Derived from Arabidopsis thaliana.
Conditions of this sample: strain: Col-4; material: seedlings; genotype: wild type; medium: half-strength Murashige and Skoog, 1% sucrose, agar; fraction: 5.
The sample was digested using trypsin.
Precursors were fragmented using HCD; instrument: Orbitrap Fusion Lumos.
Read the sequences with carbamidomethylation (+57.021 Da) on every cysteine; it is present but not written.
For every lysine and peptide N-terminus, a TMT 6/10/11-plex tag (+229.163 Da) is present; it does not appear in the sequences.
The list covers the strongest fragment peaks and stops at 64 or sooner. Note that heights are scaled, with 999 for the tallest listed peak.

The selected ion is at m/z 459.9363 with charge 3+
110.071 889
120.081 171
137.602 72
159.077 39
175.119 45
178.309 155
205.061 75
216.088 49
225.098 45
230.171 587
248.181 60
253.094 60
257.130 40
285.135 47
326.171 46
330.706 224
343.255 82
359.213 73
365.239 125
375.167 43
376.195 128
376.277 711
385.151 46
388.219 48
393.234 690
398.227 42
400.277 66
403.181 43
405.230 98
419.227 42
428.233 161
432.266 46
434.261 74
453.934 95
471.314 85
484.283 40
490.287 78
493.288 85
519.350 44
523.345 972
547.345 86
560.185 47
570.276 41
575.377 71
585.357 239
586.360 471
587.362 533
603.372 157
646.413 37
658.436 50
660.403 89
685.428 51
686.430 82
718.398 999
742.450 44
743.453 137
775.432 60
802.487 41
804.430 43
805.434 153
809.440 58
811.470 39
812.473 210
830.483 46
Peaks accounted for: {"y1 +K": 376.277, "y2 +F": 523.345, "y3 +H": 660.403, "y3(2+)": 330.706, "y4 +D": 775.432, "y4(2+)": 388.219, "y6(2+) +PL": 493.288, "b1 +Y": 393.234, "b2 +P": 490.287, "b3 +L": 603.372, "b4 +D": 718.398, "b5(2+) +H": 428.233, "y6-H2O(2+)": 484.283, "b3-H2O": 585.357, "b5-H2O(2+)": 419.227, "a1": 365.239, "a3": 575.377, "parent-H2O(3+)": 453.934, "internal DH-CO": 225.098, "internal DH": 253.094, "internal HF": 285.135, "internal PLD": 326.171, "imm H": 110.071, "imm F": 120.081, "cleaved tag": 230.171}
Proposed sequence: YPLDHFK
ID confidence: 0.99
Modifications: only the fixed ones
Calculated monoisotopic mass: 1376.7858 Da
Matched intensity: 65%
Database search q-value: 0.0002
Measured neutral mass: 1376.787 Da
Residues whose order the peaks leave open: none